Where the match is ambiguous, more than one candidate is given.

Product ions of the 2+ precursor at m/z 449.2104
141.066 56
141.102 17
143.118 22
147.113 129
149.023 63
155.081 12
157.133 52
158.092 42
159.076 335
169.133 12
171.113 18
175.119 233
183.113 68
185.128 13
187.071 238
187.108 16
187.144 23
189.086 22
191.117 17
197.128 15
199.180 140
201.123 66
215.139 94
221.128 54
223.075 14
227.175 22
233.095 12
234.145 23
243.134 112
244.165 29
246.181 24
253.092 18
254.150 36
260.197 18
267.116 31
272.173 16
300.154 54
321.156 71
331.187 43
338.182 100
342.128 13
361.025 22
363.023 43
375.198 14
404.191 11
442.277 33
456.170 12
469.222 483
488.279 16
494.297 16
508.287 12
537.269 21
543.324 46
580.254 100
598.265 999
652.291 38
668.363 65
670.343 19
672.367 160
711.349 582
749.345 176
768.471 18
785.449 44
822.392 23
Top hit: DALEMYR - confident, 98%
Formula: C38H60N10O13S | Error: +0.0 ppm | Bonds covered: 5 of 6 | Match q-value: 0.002 | Protein match: Diacylglycerol kinase iota (Dgki, D3YWQ0) | Observed mass: 896.406 Da | Order not shown by the fragments: D1-A2
Explained peaks: y4 598.265, y5 711.349, y3 469.222, a2 159.076, b2 187.071, y1 175.119, int LE 243.134, y2 338.182, y4-H2O 580.254, int LE-CO 215.139, y2-NH3 321.156, b3 300.154, int AL-CO 157.133, y1-NH3 158.092, int AL 185.128

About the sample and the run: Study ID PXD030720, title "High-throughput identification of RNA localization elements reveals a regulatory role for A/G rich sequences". The sample was prepared from Mus musculus. The sample: material: RNA pull-down eluate from differentiated neuronal cell lysate; extract: desthiobiotinylated RNA affinity purification. Digested with trypsin. Recorded on Q Exactive HF. Note that fragments of known charge are reported as if singly charged.